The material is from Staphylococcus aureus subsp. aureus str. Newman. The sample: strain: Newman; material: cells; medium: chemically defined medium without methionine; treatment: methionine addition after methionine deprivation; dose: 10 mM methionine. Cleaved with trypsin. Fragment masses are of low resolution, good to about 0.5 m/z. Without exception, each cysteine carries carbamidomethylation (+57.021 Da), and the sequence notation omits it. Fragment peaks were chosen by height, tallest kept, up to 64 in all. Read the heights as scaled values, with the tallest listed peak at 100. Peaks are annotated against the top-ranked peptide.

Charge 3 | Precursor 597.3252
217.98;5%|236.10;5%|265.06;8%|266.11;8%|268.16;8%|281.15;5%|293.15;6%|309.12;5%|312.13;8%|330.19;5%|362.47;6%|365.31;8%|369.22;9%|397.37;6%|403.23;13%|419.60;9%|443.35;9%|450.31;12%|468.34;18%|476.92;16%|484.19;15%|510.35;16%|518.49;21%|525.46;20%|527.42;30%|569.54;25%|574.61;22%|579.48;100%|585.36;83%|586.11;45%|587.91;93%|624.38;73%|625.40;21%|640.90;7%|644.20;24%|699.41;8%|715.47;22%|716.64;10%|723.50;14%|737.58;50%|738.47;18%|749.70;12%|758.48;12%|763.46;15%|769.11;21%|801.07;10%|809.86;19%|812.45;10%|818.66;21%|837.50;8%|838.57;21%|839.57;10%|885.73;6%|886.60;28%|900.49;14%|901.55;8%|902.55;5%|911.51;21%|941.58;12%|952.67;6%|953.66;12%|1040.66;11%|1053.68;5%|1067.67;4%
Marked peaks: 268.16 [y(2)], 510.35 [y(4)], 624.38 [y(5)], 737.58 [y(6)], 838.57 [y(7)], 953.66 [y(8)], 1067.67 [y(9)], 236.10 [b(2)], 365.31 [b(3)], 723.50 [b(7)], 362.47 [b(7)^2], 837.50 [b(8)], 952.67 [b(9)], 476.92 [b(9)^2], 1053.68 [b(10)], 527.42 [b(10)^2], 640.90 [b(12)^2], 818.66 [b(15)^2], 769.11 [y(14)-H2O^2], 518.49 [b(10)-H2O^2], 625.40 [y(5) iso1], 738.47 [y(6) iso1], 839.57 [y(7) iso1]
First choice: VK[Label:13C(6)15N(2)]EASVTNDTLNNQIK[Label:13C(6)15N(2)] - 0.99
Mods: a heavy SILAC label on K2 and a heavy SILAC label on K16 | Mass error: -0.8 ppm | Backbone bonds with an ion: 10 of 15 | From protein: D-aminoacyl-tRNA deacylase (dtd, A6QHH5) | Protein positions: 8-23 | Taxon: Staphylococcus aureus | Order not shown by the fragments: V1-K2, A4-T7, N13-Q14